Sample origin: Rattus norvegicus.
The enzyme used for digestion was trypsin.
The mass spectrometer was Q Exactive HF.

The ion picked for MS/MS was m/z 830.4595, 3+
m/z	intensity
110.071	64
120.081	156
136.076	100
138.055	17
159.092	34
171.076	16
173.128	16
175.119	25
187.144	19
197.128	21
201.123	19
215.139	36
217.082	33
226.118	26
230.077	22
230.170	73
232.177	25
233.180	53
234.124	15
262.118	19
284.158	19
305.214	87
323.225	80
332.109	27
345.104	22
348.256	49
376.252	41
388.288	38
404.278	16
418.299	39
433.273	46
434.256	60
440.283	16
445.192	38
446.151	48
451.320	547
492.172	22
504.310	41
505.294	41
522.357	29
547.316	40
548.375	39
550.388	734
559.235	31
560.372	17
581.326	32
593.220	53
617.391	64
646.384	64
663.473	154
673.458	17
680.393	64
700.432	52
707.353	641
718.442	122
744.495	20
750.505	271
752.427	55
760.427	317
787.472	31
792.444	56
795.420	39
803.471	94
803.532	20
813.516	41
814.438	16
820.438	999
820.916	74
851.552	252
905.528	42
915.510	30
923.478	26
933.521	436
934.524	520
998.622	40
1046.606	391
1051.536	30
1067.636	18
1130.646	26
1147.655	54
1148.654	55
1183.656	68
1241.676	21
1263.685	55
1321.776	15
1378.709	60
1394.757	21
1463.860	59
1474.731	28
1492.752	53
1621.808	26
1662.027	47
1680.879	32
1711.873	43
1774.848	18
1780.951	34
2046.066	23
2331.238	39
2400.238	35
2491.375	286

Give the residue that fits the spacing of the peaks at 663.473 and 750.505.
Peak-to-peak difference 87.032; matches serine (S), residue mass 87.032.

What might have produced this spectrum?
[+304.2071]-EASDIILTDDNFTSIVK[+304.2071]
Certainty: 99%

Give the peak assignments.
imm F (120.081) | internal SI-CO (173.128) | internal LT-CO (187.144) | internal LT-H2O (197.128) | internal SI (201.123) | internal LT (215.139) | internal TD (217.082) | internal DN (230.077) | internal NF-CO (234.124) | internal NF (262.118) | intact tag (305.214) | internal TDD (332.109) | internal DDN (345.104) | b1 (434.256) | internal LTDD (445.192) | internal TDDN (446.151) | y1 (451.320) | internal DDNF (492.172) | b2 (505.294) | y2 (550.388) | y3 (663.473) | b4 (707.353) | y4 (750.505) | a5 (792.444) | b5 (820.438) | y5 (851.552) | a6 (905.528) | b6-H2O (915.510) | b6 (933.521) | y6 (998.622) | b7 (1046.606) | b8 (1147.655) | b8 13C (1148.654) | b11-NH3 (1474.731)

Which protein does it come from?
Plasma membrane calcium-transporting ATPase 3 (Atp2b3, Q64568), residues 821 to 837; number of other genes with the same peptide: 2.

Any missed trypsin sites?
No.